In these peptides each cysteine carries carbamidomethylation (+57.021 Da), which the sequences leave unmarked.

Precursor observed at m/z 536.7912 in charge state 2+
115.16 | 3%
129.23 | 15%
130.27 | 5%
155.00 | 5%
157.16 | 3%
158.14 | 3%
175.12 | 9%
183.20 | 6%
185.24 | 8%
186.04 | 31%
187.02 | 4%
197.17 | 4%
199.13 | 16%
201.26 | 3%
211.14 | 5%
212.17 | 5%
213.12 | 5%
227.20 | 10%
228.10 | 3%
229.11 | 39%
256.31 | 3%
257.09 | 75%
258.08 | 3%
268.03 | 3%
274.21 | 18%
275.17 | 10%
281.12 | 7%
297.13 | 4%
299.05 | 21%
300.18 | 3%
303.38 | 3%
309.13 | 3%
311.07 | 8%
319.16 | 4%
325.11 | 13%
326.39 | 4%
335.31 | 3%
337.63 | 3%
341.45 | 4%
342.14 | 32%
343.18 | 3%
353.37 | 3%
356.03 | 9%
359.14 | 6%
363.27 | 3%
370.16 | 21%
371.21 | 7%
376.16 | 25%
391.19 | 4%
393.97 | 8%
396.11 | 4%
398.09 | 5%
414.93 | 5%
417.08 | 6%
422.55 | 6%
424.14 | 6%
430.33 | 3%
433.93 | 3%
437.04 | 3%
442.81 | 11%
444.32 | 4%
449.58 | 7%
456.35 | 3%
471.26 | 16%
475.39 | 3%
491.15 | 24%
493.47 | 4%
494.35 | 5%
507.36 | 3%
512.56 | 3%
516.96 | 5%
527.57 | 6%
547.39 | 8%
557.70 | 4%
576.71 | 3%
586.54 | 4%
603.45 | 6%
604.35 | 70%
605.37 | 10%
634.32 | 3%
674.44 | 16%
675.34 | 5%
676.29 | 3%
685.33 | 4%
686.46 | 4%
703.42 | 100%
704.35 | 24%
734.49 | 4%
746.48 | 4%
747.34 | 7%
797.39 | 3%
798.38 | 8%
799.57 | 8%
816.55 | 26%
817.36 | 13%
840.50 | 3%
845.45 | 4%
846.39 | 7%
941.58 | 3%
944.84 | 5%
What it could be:
1. AGGAIVIDNSR, very strong
Modifications: none
Elemental formula: C44H77N15O16
Theoretical neutral mass: 1071.5673 Da
Mass error: +0.5 ppm
Share of listed intensity explained: 49%
Backbone bonds with an ion: 7 of 10
Measured neutral mass: 1071.568 Da
Order taken from the database: A1-G3, N9-S10
Labelled peaks:
703.42 y6
257.09 b4
604.35 y5
229.11 a4
186.04 b3
816.55 y7
376.16 y3
491.15 y4
704.35 y6 isotope
370.16 b5
817.36 y7 isotope
605.37 y5 isotope
175.12 y1
371.21 b5 isotope
359.14 y3-NH3
685.33 y6-H2O

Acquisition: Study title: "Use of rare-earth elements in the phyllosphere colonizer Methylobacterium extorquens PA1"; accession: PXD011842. Material from Methylorubrum extorquens PA1 was analysed. Sample details: strain: PA1; material: bacterial cells. The peptides come from proteins digested with trypsin. Measured on Orbitrap Fusion (HCD). Fragments were measured at unit resolution, so match them within 0.5 m/z.